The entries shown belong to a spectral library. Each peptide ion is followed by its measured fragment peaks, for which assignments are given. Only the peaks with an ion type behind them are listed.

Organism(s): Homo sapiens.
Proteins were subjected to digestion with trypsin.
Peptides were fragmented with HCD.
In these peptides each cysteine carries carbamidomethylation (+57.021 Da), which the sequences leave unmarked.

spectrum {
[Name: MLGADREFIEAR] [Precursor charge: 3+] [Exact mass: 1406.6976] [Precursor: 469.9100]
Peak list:
120.081	3.41 immonium F
158.093	2.23 y(1)-NH3
175.120	6.84 y(1)
217.138	41.48 a(2)
229.131	1.35 y(2)-NH3
245.133	4.31 b(2)
246.157	26.51 y(2)
375.200	2.75 y(3)
400.196	1.69 int GADR
460.753	9.55 y(7)^2
488.285	2.38 y(4)
518.266	1.32 y(8)^2
553.785	3.18 y(9)^2
573.289	1.33 y(10)-H2O^2
573.785	4.26 y(10)-NH3^2
582.296	100.00 y(10)^2
630.330	1.20 y(11)-NH3^2
635.355	3.64 y(5)
638.839	44.60 y(11)^2
764.397	4.74 y(6)
1018.499	1.71 y(8)-NH3
}
Assignment confidence: firm, 99%

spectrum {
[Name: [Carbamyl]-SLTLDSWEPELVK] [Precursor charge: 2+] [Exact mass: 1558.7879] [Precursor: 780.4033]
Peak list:
129.102	16.30 y(1)-H2O
130.087	12.48 y(1)-NH3
147.113	32.25 y(1)
159.092	9.44 immonium W
187.144	36.47 int LT-CO
215.139	21.26 int LT
226.119	49.05 b(2)-H2O
227.103	19.35 int EP
244.130	19.79 b(2)
246.182	25.22 y(2)
327.166	87.55 b(3)-H2O
330.166	13.68 int TLD
340.186	40.33 int PEL
345.176	28.44 b(3)
359.266	14.73 y(3)
439.255	12.25 int PELV
440.250	27.27 b(4)-H2O
585.360	100.00 y(5)
696.394	18.63 y(6)-H2O
714.405	19.25 y(6)
900.486	15.44 y(7)
987.520	18.46 y(8)
1102.541	46.29 y(9)
1215.636	15.31 y(10)
1413.704	11.42 b(12)
}
Assignment confidence: firm, 99%

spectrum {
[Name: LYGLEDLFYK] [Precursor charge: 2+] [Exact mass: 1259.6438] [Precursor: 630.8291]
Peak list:
120.081	1.20 immonium F
129.102	3.49 y(1)-H2O
130.086	2.13 y(1)-NH3
136.076	73.39 immonium Y
143.118	2.52 int GL-CO
147.113	4.46 y(1)
171.113	2.35 int GL
221.092	3.57 int YG
245.077	1.38 int ED
249.160	79.44 a(2)
261.160	2.34 int LF
277.155	15.20 b(2)
310.176	14.17 y(2)
334.175	16.15 b(3)
358.161	4.12 int LED
376.187	2.97 int DLF
415.182	5.68 int GLED
457.244	16.41 y(3)
505.227	2.40 int EDLF
570.329	12.42 y(4)
574.289	4.92 y(9)^2
685.357	10.93 y(5)
796.388	1.25 y(6)-H2O
814.397	18.86 y(6)
927.479	7.90 y(7)
984.503	100.00 y(8)
1147.566	22.29 y(9)
}
Assignment confidence: firm, 99%